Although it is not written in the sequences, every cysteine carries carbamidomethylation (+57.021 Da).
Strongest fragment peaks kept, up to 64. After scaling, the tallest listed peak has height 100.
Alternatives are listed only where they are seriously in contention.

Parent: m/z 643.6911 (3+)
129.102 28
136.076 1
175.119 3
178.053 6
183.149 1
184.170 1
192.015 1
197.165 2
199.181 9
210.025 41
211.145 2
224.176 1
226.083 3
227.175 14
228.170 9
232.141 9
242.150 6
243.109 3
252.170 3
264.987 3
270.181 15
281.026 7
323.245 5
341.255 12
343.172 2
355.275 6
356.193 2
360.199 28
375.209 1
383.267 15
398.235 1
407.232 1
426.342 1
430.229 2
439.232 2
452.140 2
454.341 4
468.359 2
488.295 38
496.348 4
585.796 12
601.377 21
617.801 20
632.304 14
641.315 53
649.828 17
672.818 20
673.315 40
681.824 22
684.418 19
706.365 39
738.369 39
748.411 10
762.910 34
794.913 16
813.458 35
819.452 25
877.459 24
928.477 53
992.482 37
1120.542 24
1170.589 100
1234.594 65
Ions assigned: {"175.12": "y1+ +R", "232.14": "y2+ +G", "360.20": "y3+ +Q", "488.30": "y4+ +K", "601.38": "y5+ +I", "748.41": "y6+ +M(ox)", "877.46": "y7+ +E", "439.23": "y7++", "992.48": "y8+ +D", "1120.54": "y9+ +Q", "1234.59": "y10+ +N", "617.80": "y10++", "681.82": "y11++ +Q", "738.37": "y12++ +I", "794.91": "y13++ +L", "228.17": "b2+ +VK", "341.26": "b3+ +L", "454.34": "b4+ +L", "343.17": "y3-NH3+", "684.42": "y6-CH4SO+", "813.46": "y7-CH4SO+", "407.23": "y7-CH4SO++", "430.23": "y7-H2O++", "1170.59": "y10-CH4SO+", "585.80": "y10-CH4SO++", "649.83": "y11-CH4SO++", "672.82": "y11-H2O++", "673.32": "y11-NH3++", "706.37": "y12-CH4SO++", "762.91": "y13-CH4SO++", "211.15": "b2-NH3+", "323.25": "b3-H2O+", "426.34": "a4+", "199.18": "internal-LL-CO", "227.18": "internal-LL", "242.15": "internal-IQ", "243.11": "internal-QN", "356.19": "internal-IQN"}
Peptide call: VKLLIQNQDEM(ox)IKQGR
Certainty: 0.99
Modified residues: oxidation on M11
Chemical formula: C82H145N25O26S
Bonds covered: 14 of 15
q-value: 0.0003
Organism: Chlamydomonas reinhardtii
Residues the ladder does not order: V1-K2

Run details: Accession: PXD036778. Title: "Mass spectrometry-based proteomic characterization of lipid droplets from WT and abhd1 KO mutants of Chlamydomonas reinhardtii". Sample origin: Chlamydomonas reinhardtii. The sample: material: isolated lipid droplets; treatment: nitrogen starvation; genotype: abhd1-2 knockout. Protease used: trypsin. Spectra from Q Exactive HF.